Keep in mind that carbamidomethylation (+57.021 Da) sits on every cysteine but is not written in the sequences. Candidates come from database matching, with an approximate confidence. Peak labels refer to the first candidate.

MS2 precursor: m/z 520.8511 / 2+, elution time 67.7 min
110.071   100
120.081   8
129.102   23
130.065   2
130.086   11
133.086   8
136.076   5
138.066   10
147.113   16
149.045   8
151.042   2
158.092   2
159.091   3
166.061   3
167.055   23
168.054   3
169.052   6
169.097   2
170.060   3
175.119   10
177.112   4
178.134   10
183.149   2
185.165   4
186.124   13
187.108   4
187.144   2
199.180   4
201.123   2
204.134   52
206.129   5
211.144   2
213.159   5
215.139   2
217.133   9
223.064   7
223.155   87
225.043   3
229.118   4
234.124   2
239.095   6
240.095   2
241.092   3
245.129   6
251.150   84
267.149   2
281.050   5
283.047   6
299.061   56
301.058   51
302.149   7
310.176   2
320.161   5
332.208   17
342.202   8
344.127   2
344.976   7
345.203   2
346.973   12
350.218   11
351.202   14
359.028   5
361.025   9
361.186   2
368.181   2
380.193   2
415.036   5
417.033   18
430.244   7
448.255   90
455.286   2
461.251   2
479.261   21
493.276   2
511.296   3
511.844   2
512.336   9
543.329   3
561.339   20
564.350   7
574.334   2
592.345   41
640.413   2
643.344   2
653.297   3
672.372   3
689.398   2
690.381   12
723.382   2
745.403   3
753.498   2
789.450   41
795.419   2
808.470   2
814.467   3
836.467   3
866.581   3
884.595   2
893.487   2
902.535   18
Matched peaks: y1 at 175.12, y8 at 884.60, b6 at 640.41, b7 at 753.50, b8 at 866.58, y1-NH3 at 158.09, p-H2O(2+) at 511.84, p-NH3(2+) at 512.34
Interpretation: RTLGLVILR (highly likely, 90%)
Modifications: none
Calculated mass: 1039.6866 Da
Explained intensity: 3%
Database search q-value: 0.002
Source protein: Sm protein B (A0A0F7SMQ1)
Protein positions: 66-74
Taxon: Phaffia rhodozyma
Neutral mass: 1039.688 Da
Order not shown by the fragments: T2-V6
Further peaks fit a co-eluting peptide: HLVELPFGK [z=2] - y1 at 147.11, y2 at 204.13, b2 at 251.15, b3 at 350.22, y3 at 351.20, y4 at 448.26, b4 at 479.26, y5 at 561.34, b5 at 592.35, b6 at 689.40, y6 at 690.38, y7 at 789.45, b7 at 836.47, b8 at 893.49, y8 at 902.54

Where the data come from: Organism: Phaffia rhodozyma. Experimental condition: strain: CBS 6938; genotype: wild type; material: cells; time: 12 h culture; extract: K-ε-GG ubiquitin remnant peptide enrichment. Enzymatic digestion was performed using trypsin. Spectra were acquired by HCD fragmentation; the instrument was Q Exactive HF-X.